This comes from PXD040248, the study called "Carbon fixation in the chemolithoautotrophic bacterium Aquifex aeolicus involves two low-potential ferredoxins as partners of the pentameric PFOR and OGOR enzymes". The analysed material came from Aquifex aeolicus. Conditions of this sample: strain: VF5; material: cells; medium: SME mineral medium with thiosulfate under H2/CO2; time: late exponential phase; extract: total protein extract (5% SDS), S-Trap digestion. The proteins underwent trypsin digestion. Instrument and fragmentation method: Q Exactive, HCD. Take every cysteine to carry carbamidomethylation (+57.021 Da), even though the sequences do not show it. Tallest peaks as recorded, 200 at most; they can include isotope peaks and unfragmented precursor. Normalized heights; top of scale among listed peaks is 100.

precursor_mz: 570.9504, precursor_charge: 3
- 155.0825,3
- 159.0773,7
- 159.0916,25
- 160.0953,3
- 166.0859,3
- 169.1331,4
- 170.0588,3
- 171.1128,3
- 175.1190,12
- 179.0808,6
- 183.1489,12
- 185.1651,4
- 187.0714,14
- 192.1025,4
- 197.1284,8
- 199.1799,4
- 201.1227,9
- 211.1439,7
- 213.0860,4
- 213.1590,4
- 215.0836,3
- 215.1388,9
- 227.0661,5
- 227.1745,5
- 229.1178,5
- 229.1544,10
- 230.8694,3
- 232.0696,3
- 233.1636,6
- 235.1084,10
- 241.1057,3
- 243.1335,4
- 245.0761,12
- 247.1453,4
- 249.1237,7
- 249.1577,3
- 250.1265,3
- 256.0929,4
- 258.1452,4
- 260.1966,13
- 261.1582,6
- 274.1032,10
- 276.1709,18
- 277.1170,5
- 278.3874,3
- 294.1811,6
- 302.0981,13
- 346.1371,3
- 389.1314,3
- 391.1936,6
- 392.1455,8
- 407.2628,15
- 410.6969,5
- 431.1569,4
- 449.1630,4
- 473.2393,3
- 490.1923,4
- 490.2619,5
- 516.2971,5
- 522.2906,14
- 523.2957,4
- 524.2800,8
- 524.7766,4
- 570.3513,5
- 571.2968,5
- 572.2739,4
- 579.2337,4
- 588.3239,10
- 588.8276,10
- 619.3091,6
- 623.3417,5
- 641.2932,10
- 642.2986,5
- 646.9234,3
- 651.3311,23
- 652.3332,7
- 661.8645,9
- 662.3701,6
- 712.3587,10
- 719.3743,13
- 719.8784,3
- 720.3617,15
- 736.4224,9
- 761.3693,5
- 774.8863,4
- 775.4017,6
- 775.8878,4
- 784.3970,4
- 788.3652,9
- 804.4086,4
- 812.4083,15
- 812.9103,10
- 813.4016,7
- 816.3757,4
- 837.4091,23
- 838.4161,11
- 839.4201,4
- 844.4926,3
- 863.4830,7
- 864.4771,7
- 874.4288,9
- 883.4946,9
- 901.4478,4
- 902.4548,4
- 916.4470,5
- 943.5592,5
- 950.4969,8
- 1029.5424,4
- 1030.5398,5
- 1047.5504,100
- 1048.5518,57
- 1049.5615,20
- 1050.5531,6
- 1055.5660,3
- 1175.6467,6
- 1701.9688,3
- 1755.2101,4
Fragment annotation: y2 +LK 260.20 | y3 +F 407.26 | y4 +D 522.29 | y5 +E 651.33 | y6 +W 837.41 | y7 +L 950.50 | y8 +P 1047.55 | y8++ 524.28 | y9 +K 1175.65 | y9++ 588.32 | y10++ +F 661.86 | y11++ +D 719.37 | y13++ +GE 812.41 | b3 +SGE 274.10 | b4 +D 389.13 | b8 874.43 | y6-NH3++ 410.70 | y8-H2O 1029.54 | y12-H2O++ 774.89 | b3-H2O 256.09 | internal-GE-CO 159.08 | internal-PL-CO 183.15 | internal-GE 187.07 | internal-PL 211.14 | internal-ED-H2O 227.07 | internal-FL-CO 233.16 | internal-ED 245.08 | internal-FL 261.16 | internal-FK 276.17 | internal-GED 302.10 | internal-EDF 392.15 | internal-WED 431.16 | internal-GEDF 449.16 | internal-PLWED 641.29 | internal-PLWEDF 788.37 | W immonium 159.09 | W immonium M+1 160.10 | y4 M+1 523.30 | y8++ M+1 524.78 | y9++ M+1 588.83 | internal-PLWED M+1 642.30 | y5 M+1 652.33 | y10++ M+1 662.37 | y11++ M+1 719.88 | y13++ M+1 812.91 | y6 M+1 838.42 | y6 M+2 839.42 | y8-H2O M+1 1030.54 | y8 M+1 1048.55 | y8 M+2 1049.56
Rank 1: SGEDFKPLWEDFLK (prob. 0.99)
PTMs: none
Elemental formula: C81H115N17O24
Calculated monoisotopic mass: 1709.8301 Da
Precursor error: -0.4 ppm
Cleavages seen: 11 of 13
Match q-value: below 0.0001
Protein match: Flagellar assembly protein FliH/Type III secretion system HrpE domain-containing protein (aq_1596, O67532)
Position in protein: 2-15
Taxon: Aquifex aeolicus
Measured neutral mass: 1709.829 Da